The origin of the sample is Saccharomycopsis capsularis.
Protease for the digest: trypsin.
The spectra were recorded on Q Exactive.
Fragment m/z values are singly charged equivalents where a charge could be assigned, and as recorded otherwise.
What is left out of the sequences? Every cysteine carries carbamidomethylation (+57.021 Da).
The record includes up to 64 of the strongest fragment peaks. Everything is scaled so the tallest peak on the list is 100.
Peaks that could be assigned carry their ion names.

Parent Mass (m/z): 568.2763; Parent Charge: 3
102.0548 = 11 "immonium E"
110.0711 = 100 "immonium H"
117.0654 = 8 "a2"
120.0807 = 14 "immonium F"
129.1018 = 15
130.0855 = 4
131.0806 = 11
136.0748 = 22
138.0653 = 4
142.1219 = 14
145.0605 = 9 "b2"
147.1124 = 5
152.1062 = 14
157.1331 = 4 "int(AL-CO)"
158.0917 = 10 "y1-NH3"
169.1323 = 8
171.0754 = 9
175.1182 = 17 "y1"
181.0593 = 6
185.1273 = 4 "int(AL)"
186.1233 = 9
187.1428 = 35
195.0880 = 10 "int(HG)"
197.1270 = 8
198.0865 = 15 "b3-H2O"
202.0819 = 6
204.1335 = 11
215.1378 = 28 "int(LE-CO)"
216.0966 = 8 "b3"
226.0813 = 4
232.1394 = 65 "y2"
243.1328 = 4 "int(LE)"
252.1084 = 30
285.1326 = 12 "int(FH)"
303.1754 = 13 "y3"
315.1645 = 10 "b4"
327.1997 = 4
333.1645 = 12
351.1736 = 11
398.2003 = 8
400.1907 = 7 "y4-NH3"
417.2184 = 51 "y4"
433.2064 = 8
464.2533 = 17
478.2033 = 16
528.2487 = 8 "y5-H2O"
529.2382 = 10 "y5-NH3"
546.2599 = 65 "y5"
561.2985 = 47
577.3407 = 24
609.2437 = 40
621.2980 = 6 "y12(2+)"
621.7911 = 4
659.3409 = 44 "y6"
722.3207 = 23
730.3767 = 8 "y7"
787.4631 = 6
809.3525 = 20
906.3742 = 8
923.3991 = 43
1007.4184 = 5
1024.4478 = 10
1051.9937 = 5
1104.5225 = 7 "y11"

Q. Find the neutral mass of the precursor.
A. Multiplying (m/z − 1.00728) by 3 gives a neutral mass of 1701.807 Da.

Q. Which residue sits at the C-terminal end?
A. It is arginine (R).

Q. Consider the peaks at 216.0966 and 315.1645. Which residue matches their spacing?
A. Between the peaks lies a gap of 99.0679, matching valine (V), for which the residue mass is 99.0684.

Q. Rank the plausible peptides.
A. GSAVFHGETSALENAGR - secure, 99%